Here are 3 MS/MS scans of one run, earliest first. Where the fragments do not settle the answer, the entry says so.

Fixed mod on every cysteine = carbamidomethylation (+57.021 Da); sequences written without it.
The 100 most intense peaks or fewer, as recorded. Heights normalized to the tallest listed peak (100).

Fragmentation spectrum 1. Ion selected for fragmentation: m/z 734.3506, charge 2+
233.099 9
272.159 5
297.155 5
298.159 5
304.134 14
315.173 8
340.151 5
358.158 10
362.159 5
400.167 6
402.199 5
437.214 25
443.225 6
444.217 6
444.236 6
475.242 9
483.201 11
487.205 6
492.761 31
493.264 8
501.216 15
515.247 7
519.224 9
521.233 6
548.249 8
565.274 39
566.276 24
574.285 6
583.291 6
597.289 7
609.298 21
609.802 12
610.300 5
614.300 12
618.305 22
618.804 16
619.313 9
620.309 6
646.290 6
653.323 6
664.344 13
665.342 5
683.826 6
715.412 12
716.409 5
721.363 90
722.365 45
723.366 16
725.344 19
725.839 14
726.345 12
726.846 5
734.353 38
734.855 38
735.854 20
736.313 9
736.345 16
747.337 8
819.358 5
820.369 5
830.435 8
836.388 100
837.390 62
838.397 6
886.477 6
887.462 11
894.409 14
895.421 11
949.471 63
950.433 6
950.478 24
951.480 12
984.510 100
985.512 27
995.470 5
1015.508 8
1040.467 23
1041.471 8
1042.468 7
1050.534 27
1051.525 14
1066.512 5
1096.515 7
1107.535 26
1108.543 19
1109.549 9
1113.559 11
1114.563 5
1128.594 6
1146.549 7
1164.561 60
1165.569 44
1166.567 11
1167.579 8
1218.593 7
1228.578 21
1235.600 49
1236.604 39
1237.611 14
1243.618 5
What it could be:
#1 TMAGGTLN[Deamidated]GVQFDR - 99%
PTMs: deamidation on N8
Observed mass: 1466.687 Da
Order not fixed by the main ion series: F12-R14
Peak assignments:
b2: 233.099
internal GTL: 272.159
b3: 304.134
b5-18: 400.167
y3: 437.214
y8(2+): 475.242
b6-18: 501.216
b6: 519.224
y4-17: 548.249
y4: 565.274
y4 13C: 566.276
y12-18(2+): 609.298
y12-18(2+) 13C: 609.802
y12-18(2+) 13C2: 610.300
b7-18: 614.300
y12(2+): 618.305
y12(2+) 13C: 618.804
y5: 664.344
y5 13C: 665.342
y13(2+): 683.826
y6: 721.363
y6 13C: 722.365
y6 13C2: 723.366
precursor-18(2+): 725.344
precursor-18(2+) 13C: 725.839
precursor-18(2+) 13C2: 726.345
precursor-18(2+) 13C3: 726.846
precursor(2+): 734.353
precursor(2+) 13C: 734.855
b8: 747.337
y7-17: 819.358
y7-17 13C: 820.369
y7: 836.388
y7 13C: 837.390
y7 13C2: 838.397
y8: 949.471
y8 13C: 950.478
y8 13C2: 951.480
y9: 1050.534
y10: 1107.535
y10 13C: 1108.543
y10 13C2: 1109.549
y11-18: 1146.549
y11: 1164.561
y11 13C: 1165.569
y11 13C2: 1166.567
y11 13C3: 1167.579
y12-17: 1218.593
y12: 1235.600
y12 13C: 1236.604
y12 13C2: 1237.611

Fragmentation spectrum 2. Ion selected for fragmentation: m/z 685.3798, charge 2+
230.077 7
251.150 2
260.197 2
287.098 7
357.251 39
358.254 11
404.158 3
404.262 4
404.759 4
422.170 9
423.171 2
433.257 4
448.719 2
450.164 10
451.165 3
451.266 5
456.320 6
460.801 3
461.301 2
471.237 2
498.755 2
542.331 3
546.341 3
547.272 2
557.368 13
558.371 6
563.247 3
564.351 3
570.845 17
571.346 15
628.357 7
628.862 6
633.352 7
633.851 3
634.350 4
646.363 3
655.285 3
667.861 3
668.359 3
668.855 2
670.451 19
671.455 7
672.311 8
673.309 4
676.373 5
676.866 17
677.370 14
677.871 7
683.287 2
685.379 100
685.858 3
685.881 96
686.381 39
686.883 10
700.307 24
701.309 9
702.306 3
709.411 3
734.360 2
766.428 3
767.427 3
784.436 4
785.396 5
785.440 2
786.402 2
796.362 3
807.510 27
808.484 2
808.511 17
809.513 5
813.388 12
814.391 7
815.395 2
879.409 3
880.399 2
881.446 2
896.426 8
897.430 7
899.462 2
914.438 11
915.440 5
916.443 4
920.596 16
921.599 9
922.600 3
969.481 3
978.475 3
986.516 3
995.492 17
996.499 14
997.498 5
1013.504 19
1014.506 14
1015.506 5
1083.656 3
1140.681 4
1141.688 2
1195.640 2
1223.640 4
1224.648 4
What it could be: no peptide assigned
Observed mass: 1368.745 Da

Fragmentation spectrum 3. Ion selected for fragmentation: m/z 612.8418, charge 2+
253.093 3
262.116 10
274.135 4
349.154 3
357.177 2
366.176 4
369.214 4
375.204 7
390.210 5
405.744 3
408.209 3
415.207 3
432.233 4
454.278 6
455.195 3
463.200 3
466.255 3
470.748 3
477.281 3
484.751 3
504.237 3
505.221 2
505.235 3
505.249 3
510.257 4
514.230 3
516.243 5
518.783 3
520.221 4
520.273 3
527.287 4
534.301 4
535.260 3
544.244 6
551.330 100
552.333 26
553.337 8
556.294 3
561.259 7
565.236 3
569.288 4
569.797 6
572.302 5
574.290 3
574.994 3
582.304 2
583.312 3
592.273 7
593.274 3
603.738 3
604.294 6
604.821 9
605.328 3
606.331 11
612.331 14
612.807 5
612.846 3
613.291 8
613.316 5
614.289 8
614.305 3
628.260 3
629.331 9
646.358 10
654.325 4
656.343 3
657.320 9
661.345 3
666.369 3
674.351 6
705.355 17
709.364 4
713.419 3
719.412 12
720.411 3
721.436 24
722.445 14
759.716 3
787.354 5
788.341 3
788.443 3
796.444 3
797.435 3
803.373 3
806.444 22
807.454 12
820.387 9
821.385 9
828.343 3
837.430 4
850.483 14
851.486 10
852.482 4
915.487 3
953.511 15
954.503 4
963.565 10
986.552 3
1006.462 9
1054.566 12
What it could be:
#1 FNLEGIPPAPR[Methyl] - 85%
PTMs: methylation on R11
Observed mass: 1223.669 Da
Order not fixed by the main ion series: F1-N2, P8-R11
Peak assignments:
b2: 262.116
internal NLE: 357.177
b3: 375.204
y4: 454.278
y5-17: 534.301
b5-17: 544.244
y5: 551.330
y5 13C: 552.333
y5 13C2: 553.337
b5: 561.259
precursor(2+): 612.846
a6: 646.358
b6-18: 656.343
b6-17: 657.320
b6: 674.351
y7: 721.436
y7 13C: 722.445
y8: 850.483
y8 13C: 851.486
y9: 963.565

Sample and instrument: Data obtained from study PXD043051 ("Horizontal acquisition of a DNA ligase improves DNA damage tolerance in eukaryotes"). The sample analysed here came from Adineta vaga. Experimental condition: material: whole animal soluble protein extract. Peptides were generated by digestion with trypsin. Instrument for these spectra: timsTOF Pro.